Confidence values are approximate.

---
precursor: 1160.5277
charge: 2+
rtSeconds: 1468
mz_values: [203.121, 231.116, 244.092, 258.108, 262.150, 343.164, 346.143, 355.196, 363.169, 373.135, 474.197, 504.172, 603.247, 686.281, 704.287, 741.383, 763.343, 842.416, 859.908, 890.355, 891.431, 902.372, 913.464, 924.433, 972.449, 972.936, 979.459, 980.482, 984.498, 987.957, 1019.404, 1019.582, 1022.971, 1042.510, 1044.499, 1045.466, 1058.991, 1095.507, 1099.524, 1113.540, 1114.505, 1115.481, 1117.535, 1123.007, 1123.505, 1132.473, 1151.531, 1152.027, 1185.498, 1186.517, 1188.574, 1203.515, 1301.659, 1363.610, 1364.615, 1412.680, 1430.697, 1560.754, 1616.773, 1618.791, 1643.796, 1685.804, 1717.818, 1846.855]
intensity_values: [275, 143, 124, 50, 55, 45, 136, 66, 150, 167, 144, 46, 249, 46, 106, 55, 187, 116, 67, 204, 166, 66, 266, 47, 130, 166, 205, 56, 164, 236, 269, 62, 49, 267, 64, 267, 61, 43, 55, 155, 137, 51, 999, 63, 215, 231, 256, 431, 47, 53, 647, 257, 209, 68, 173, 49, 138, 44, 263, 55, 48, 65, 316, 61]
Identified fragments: 203.121 is a2; 231.116 is b2; 244.092 is int DQ; 258.108 is y3-H2O; 343.164 is int VDQ; 346.143 is b3; 355.196 is int PEK; 373.135 is int DQE; 474.197 is b4; 603.247 is b5; 686.281 is b6-H2O; 704.287 is b6; 763.343 is y7; 890.355 is b8; 891.431 is y8; 972.449 is b17^2; 979.459 is y18-NH3^2; 987.957 is y18^2; 1019.404 is b9; 1022.971 is b18^2; 1045.466 is y19^2; 1099.524 is y10-H2O; 1114.505 is b20-NH3^2; 1117.535 is y10; 1123.007 is b20^2; 1132.473 is b10; 1151.531 is p-H2O^2; 1152.027 is p-NH3^2; 1185.498 is b11-H2O; 1188.574 is y11; 1203.515 is b11; 1301.659 is y12; 1412.680 is y13-H2O; 1430.697 is y13; 1616.773 is y15; 1685.804 is b15; 1717.818 is y16; 1846.855 is y17
Call: MVDQETGEEIAPEKKEETAEG [almost certain]
Modifications: none; Chemical formula: C95H154N24O41S; Explained intensity: 74%; Bond coverage: 15 of 20; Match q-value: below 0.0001; Protein match: Polyribonucleotide nucleotidyltransferase (pnp, A1B5P9); Residues: 695-715; Observed mass: 2319.041 Da

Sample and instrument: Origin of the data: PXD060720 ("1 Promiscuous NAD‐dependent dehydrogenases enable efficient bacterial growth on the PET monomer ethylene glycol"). Species of origin: Paracoccus denitrificans SD1. Conditions of this sample: material: cells. Digest: trypsin. The mass spectrometer used was Orbitrap Exploris 480, with HCD as the fragmentation method.